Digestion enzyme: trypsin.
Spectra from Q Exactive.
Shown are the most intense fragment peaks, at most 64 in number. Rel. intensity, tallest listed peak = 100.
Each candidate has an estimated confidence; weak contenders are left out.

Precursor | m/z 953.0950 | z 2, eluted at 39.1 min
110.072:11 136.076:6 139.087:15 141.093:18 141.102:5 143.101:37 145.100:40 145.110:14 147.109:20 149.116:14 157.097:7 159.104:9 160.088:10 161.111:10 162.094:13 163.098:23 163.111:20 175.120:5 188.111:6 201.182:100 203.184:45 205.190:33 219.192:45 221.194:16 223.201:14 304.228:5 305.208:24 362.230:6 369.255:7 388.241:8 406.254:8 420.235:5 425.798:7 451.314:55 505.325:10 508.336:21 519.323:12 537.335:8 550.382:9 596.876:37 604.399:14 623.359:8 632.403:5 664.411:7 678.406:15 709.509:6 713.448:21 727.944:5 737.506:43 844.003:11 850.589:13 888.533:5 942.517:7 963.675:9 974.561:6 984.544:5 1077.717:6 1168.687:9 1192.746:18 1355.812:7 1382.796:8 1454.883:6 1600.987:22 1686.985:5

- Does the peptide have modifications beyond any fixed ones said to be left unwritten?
  Yes, report an iTRAQ 8-plex tag on the N-terminus, an iTRAQ 8-plex tag on K1 and an iTRAQ 8-plex tag on K8.

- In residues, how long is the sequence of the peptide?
  Its length is 8 residues.

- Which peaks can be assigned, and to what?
  451.314 = y1, 737.506 = b1, 596.876 = b5(2+), 713.448 = y3, 1192.746 = b5, 678.406 = b6(2+), 850.589 = b2, 1168.687 = y7, 550.382 = y2, 963.675 = b3, 942.517 = y5, 1355.812 = b6, 1454.883 = b7, 136.076 = Imm-Y, 1077.717 = b4, 709.509 = a1, 727.944 = b7(2+)

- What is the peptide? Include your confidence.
  [+304.2054]-K[+304.2054]LINDYVK[+304.2054] (prob. 0.99)

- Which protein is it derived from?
  Alpha-1-antichymotrypsin (SERPINA3, P01011), residues 178 to 185.

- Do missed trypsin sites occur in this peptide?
  1, located after K1.

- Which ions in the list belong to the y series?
  y1, y2, y3, y5 and y7.

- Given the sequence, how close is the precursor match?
  The computed m/z is 953.1004; the error is therefore -5.7 ppm.